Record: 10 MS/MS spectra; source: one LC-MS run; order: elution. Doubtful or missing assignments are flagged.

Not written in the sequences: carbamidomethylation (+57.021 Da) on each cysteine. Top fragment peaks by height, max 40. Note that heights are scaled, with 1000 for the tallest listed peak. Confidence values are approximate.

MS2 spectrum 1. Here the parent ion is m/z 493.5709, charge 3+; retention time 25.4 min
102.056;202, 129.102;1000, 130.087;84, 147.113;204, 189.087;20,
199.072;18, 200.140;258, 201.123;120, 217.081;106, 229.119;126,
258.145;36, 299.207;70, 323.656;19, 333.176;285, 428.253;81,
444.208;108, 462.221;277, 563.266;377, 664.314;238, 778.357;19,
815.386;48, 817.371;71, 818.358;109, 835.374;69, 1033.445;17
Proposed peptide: AKVESEGNTTEGEK
Reliability: secure
PTMs: none
Protein: Lipopolysaccharide export system protein LptA (lptA, Q88P98)
Taxon: Pseudomonas putida
Order taken from the database: A1-K2, G12-E13
Marked peaks: 129.102: y1-H2O, 563.266: y5, 333.176: y3, 462.221: y4, 200.140: b2, 664.314: y6, 147.113: y1, 102.056: imm E, 229.119: internal VE, 201.123: internal VE-CO, 818.358: y8-NH3, 444.208: y4-H2O, 217.081: internal ES, 130.087: y1-NH3, 428.253: b4, 817.371: y8-H2O, 299.207: b3, 835.374: y8, 815.386: b8, 258.145: b5^2, 189.087: internal ES-CO, 323.656: y6-H2O^2, 778.357: y7, 199.072: internal ES-H2O, 1033.445: y10-H2O

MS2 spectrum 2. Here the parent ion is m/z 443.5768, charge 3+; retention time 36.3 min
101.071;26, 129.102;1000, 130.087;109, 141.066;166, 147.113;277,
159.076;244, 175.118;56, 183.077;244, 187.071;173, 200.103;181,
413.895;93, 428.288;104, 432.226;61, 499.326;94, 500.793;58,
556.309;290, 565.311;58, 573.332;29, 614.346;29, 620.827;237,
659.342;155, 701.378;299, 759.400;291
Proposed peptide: AQELKGEAQQVK
Reliability: favoured
Lower-ranked matches: AQEIKGEAQQVK, outside chance
The I/L forms fit the peaks equally well.
Marked peaks under the best match: 129.102: y1-H2O, 759.400: y7, 556.309: y5-NH3, 147.113: y1, 183.077: b2-NH3, 159.076: internal GE-CO, 620.827: y11-NH3^2, 200.103: b2, 187.071: internal GE, 130.087: y1-NH3, 500.793: y9^2, 565.311: y10^2, 573.332: y5, 101.071: imm Q

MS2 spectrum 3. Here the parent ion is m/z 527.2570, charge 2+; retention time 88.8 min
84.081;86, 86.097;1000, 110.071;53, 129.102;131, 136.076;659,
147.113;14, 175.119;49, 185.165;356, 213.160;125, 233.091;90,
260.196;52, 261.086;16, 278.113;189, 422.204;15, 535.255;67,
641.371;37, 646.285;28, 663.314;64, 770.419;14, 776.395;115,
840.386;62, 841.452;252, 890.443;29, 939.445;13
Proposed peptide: YNIQCDLK
Reliability: secure
PTMs: only the fixed ones
Protein: Gamma-glutamylputrescine oxidase (puuB, Q88K44)
Taxon: Pseudomonas putida
Order taken from the database: C5-D6
Marked peaks: 86.097: imm L/I, 136.076: imm Y, 278.113: b2, 129.102: y1-H2O, 776.395: y6, 84.081: imm K-NH3, 535.255: y4, 663.314: y5, 260.196: y2, 890.443: y7, 646.285: y5-NH3, 261.086: b2-NH3, 147.113: y1

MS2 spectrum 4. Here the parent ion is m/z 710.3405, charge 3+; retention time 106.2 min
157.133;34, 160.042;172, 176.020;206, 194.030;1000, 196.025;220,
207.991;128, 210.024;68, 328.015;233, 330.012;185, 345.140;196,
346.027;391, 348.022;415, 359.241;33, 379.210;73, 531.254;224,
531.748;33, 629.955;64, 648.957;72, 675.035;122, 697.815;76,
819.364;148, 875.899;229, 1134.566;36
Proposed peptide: LAGHIQDAFDNRDSDDLAR
Reliability: probable
PTMs: none
Protein: Uncharacterized protein (PP_0695, Q88Q03)
Taxon: Pseudomonas putida
Order taken from the database: L1-G3, Q6-D7, A8-D10, N11-D16, L17-R19
Marked peaks: 875.899: y15^2, 531.254: y9^2, 819.364: y14^2, 697.815: y12^2, 379.210: b4, 629.955: y16^3, 157.133: a2, 359.241: y3

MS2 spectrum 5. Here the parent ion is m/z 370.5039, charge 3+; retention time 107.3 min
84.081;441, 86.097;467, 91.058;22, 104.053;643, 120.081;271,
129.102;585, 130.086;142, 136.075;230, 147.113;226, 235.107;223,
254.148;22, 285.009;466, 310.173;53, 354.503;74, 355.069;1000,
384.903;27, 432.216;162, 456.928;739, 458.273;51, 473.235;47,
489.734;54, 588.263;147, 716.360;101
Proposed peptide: MDFKDYYK
Reliability: secure
PTMs: none
Protein: Curved DNA-binding protein (cbpA, Q88DH7)
Taxon: Pseudomonas putida
Order taken from the database: none
Marked peaks: 104.053: imm M, 129.102: y1-H2O, 84.081: imm K-NH3, 120.081: imm F, 136.075: imm Y, 147.113: y1, 432.216: y6^2, 588.263: y4, 130.086: y1-NH3, 716.360: y5, 489.734: y7^2, 310.173: y2, 473.235: y3

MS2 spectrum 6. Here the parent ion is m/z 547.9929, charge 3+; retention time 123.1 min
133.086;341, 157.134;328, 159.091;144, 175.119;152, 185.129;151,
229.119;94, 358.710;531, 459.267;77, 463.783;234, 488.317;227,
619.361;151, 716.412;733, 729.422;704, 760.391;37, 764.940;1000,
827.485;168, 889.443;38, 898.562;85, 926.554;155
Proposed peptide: IAGFRPGKVPMTVIR
Reliability: secure
PTMs: none
Protein: Trigger factor (tig, Q88KJ1)
Taxon: Pseudomonas putida
Order taken from the database: G3-K8, T12-I14
Marked peaks: 764.940: y14^2, 716.412: y6, 729.422: y13^2, 358.710: y6^2, 157.134: a2, 463.783: b9^2, 488.317: y4, 827.485: b8, 926.554: b9, 175.119: y1, 185.129: b2, 619.361: y5, 898.562: a9

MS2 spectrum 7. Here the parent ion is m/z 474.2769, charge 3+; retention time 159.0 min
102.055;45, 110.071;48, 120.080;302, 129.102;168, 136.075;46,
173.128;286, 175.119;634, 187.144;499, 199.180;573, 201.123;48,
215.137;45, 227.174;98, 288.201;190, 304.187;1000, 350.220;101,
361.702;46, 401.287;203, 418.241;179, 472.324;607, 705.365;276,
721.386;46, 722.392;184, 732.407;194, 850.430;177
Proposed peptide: IVHLEEEVALLR
Reliability: secure
PTMs: none
Protein: Transposase (PP_3114, Q877K0)
Taxon: Pseudomonas putida
Order taken from the database: I1-H3, L4-E6
Marked peaks: 175.119: y1, 472.324: y4, 401.287: y3, 288.201: y2, 850.430: b7, 350.220: b3, 110.071: imm H, 721.386: b6, 102.055: imm E

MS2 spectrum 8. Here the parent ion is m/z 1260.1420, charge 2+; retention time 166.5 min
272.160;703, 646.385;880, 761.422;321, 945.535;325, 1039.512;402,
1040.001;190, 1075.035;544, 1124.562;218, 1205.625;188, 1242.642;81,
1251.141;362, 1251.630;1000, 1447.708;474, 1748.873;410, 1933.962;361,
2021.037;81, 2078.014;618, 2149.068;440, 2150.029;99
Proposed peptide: TGLVAGSGGASTLNQMEALDTLREK
Reliability: probable
PTMs: none
Protein: 3-oxoacyl-[acyl-carrier-protein] synthase 1 (fabB, Q88FC3)
Taxon: Pseudomonas putida
Order taken from the database: T1-L3, G8-A10, S11-L13, N14-Q15, M16-E17, A18-L19, T21-K25
Marked peaks: 1251.630: parent-NH3^2, 646.385: y5, 272.160: b3, 2078.014: y20, 1075.035: y21^2, 1447.708: y12, 2149.068: y21, 1748.873: y15, 1039.512: y20^2, 1251.141: parent-H2O^2, 1933.962: y18, 945.535: y8, 761.422: y6, 1124.562: y22^2, 1205.625: y10, 2021.037: y19

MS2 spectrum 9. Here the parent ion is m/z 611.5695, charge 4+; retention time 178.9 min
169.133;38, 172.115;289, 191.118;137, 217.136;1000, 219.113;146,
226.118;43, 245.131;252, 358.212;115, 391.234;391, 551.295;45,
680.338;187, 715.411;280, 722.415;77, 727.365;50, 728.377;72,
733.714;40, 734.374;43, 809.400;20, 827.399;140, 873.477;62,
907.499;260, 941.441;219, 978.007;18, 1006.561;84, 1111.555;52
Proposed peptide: MIMLTMHLIKNEDGTPQVPFK
Reliability: probable
PTMs: none
Protein: Valine--tRNA ligase (valS, Q88P76)
Taxon: Pseudomonas putida
Order taken from the database: M1-I2, M3-L4, T5-I9, K10-E12, G14-T15, P16-V18, P19-K21
Marked peaks: 217.136: a2, 391.234: y3, 715.411: y6, 245.131: b2, 680.338: y12^2, 358.212: y6^2, 728.377: b12^2, 873.477: y8, 226.118: internal PQ, 733.714: y19^3, 978.007: y17^2

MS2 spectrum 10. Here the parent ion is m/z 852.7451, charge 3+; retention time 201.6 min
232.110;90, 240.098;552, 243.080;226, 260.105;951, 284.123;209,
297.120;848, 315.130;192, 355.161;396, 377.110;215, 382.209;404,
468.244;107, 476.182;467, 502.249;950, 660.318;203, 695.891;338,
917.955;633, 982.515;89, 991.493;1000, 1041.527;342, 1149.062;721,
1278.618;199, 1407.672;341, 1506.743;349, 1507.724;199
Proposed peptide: VCSEVFGSAIVEFDKIDSAPEEK
Reliability: probable
PTMs: only the fixed ones
Protein: Elongation factor Tu-A (tufA, Q88QP8)
Taxon: Pseudomonas putida
Order taken from the database: V1-C2, S3-E4, G7-I10, F13-D17, S18-A19, P20-K23
Marked peaks: 991.493: y18^2, 260.105: b2, 502.249: y4, 1149.062: y21^2, 917.955: y17^2, 476.182: b4, 1506.743: y13, 1407.672: y12, 377.110: internal CSE, 660.318: y6, 1278.618: b12, 232.110: a2

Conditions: The sample under study is from Pseudomonas putida KT2440. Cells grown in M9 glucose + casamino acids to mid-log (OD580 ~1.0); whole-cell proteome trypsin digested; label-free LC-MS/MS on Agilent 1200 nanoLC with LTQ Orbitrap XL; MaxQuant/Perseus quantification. Digestion: trypsin. These spectra were measured on LTQ Orbitrap XL.